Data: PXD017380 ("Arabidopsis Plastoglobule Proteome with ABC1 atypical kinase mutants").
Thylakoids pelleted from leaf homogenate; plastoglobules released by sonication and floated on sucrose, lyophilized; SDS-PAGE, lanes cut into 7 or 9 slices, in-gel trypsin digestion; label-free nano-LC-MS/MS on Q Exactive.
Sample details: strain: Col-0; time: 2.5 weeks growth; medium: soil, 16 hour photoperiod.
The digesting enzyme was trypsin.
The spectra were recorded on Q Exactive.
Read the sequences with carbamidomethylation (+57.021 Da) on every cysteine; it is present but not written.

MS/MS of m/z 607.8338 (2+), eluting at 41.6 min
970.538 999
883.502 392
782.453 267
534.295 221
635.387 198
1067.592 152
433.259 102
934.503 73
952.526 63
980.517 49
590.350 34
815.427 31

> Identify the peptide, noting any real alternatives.
FPSTFTFVIR (prob. 99%)

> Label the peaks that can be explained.
635.387 is y5, 782.453 is y6, 883.502 is y7, 970.538 is y8, 1067.592 is y9, 534.295 is y9²⁺, 433.259 is y7-H2O²⁺, 952.526 is y8-H2O

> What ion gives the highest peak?
The identity of the m/z 970.538 peak is y8: the last 8 residues (STFTFVIR), charge 1+.

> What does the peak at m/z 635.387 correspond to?
m/z 635.387 is identified as y5, representing the last 5 residues (TFVIR), charge 1+.

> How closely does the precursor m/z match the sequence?
The expected m/z is 607.8320, making the error +2.9 ppm.